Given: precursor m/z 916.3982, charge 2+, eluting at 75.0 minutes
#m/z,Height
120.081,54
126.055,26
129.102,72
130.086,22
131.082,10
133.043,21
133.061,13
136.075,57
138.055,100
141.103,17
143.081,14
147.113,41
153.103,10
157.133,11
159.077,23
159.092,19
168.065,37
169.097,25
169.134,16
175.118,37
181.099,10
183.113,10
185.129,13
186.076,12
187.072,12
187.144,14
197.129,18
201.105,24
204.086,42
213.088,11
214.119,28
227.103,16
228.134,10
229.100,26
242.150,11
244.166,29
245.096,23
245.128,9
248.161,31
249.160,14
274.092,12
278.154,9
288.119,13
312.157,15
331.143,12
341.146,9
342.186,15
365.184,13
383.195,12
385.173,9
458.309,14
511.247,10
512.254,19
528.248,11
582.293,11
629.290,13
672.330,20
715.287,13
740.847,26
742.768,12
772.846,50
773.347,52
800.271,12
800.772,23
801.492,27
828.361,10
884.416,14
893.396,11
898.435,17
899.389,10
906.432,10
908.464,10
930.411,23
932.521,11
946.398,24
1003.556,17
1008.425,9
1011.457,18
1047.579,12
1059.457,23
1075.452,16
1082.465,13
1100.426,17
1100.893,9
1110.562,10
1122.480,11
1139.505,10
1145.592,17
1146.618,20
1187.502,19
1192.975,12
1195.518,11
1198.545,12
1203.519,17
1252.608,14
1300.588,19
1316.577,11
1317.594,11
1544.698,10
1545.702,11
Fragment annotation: 120.081 Imm-F; 129.102 y1-H2O+; 130.086 y1-NH3+; 131.082 a2+; 147.113 y1+; 159.077 b2+; 278.154 y2+; 288.119 b3+; 365.184 y3+; 385.173 b4+; 512.254 y4+; 740.847 y13-CH4SO++; 772.846 y13++; 773.347 b7+; 828.361 y14-H2O++; 930.411 y8+; 1059.457 y9+; 1187.502 y10+; 1300.588 y11+; 1544.698 y13+; 1545.702 y13+ isotope
Possible identities:
  TGEPM(+15.99)LQESMAEFSMK (toss-up, 55%)
  TGEPMLQESM(+15.99)AEFSMK (toss-up, 40%)
Localization is not certain.
Observed mass: 1830.782 Da

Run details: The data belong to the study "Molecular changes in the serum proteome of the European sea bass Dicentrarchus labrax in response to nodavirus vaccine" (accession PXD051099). The sample comes from Dicentrarchus labrax. Experimental condition: material: blood serum. The proteins underwent trypsin digestion. MS instrument: Orbitrap Exploris 480.